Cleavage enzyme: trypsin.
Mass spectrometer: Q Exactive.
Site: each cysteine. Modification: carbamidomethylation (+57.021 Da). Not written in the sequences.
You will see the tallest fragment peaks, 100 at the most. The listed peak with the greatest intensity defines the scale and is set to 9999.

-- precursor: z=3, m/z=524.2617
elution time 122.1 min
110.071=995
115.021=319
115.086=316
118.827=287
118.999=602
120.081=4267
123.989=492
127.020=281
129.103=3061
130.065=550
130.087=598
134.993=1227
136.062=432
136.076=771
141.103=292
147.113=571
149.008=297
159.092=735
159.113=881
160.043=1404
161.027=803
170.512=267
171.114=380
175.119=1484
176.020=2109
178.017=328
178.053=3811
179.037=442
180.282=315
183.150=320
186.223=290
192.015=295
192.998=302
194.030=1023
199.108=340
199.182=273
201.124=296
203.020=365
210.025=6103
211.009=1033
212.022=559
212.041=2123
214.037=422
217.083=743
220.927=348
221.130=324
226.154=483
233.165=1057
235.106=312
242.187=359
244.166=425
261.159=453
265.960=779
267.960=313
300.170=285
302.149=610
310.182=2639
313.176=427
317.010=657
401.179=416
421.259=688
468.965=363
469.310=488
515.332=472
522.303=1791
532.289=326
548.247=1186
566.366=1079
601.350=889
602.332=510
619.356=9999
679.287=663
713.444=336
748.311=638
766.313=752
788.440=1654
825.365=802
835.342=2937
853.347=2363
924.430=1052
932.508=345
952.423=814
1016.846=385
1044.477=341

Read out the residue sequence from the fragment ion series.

Neutral mass 1569.763 Da (precursor m/z 524.2617, 3+).

y ladder (C-terminus first), start = water + proton (19.018):
y1 175.119: +156.101 = R
y3 421.259: +246.140 = possibly F + V
y4 522.303: +101.044 = T
y5 619.356: +97.053 = P
Subtracting the last y ion from MH+: 951.41 = an unread stretch

b ions, from the N-terminus, starting at a proton (1.007):
b? 401.179: +400.172 = an unread stretch
b? 548.247: +147.068 = F
b? 679.287: +131.040 = M
b? 766.313: +87.026 = S
b? 853.347: +87.034 = S
b? 952.423: +99.076 = V

So far the sequence reads (400.172 Da)FMSSVPT(246.140 Da)R, with masses in place of the unread parts.

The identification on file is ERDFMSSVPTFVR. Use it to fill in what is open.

The gap of 400.172 is ERD, calculated 400.171.
The gap of 246.140 is FV, calculated 246.137.
Its calculated mass is 1569.761 Da, and the precursor gives 1569.763.

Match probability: 99%
Labelled peaks: 120.081 imm. F | 171.114 internal PT-CO | 175.119 y1 | 199.108 internal PT | 310.182 y5++ | 401.179 b3 | 421.259 y3 | 522.303 y4 | 548.247 b4 | 601.350 y5-H2O | 602.332 y5-NH3 | 619.356 y5 | 679.287 b5 | 748.311 b6-H2O | 766.313 b6 | 835.342 b7-H2O | 853.347 b7 | 924.430 a8 | 952.423 b8